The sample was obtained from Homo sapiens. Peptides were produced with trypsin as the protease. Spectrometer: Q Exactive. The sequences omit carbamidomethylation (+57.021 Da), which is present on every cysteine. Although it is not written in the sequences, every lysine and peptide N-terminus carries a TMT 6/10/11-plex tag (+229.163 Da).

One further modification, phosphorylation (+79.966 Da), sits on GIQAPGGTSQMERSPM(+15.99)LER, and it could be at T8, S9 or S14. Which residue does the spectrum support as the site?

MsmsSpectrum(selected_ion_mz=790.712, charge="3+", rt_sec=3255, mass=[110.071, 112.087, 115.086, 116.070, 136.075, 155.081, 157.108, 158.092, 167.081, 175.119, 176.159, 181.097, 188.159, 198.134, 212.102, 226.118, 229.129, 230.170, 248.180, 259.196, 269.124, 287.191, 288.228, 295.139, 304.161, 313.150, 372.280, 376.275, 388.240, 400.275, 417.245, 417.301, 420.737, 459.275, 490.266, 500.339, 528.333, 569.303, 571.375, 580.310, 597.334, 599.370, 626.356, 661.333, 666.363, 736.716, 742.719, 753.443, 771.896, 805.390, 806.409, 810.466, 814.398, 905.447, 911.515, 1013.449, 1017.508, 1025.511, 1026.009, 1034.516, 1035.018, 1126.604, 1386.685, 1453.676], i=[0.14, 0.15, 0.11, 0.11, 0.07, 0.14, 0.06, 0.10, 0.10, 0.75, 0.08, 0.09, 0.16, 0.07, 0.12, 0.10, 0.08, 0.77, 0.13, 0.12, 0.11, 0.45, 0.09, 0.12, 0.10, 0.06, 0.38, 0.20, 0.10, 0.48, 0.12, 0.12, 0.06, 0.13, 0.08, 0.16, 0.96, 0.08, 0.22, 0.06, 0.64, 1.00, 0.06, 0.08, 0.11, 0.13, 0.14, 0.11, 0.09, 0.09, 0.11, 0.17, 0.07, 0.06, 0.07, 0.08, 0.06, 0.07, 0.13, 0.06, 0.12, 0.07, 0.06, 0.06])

It is on S14, making the peptide GIQAPGGTSQMERS(+79.97)PM(+15.99)LER. S14, not S9, is consistent with b13^2+ at 771.896, b10 at 1126.604 and b12 at 1386.685. Putting the modification on S14 matches b13^2+ at 771.896, b8 at 911.515 and b10 at 1126.604; putting it on T8 does not.

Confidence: 98%
Peak annotations:
* 599.370 = b4
* 528.333 = b3
* 230.170 = whole tag
* 175.119 = y1
* 597.334 = y5-CH4SO
* 400.275 = b2
* 287.191 = b1
* 372.280 = a2
* 571.375 = a4
* 810.466 = b7
* 500.339 = a3
* 112.087 = imm R-NH3
* 155.081 = int(PG)
* 417.245 = y3
* 212.102 = int(PGG)
* 259.196 = a1
* 806.409 = b14-H3PO4^2+
* 753.443 = b6
* 304.161 = y2
* 158.092 = y1-NH3
* 226.118 = int(APG)
* 771.896 = b13^2+
* 661.333 = y5
* 911.515 = b8
* 1126.604 = b10
* 313.150 = int(PGGT)
* 1386.685 = b12
* 157.108 = y1-H2O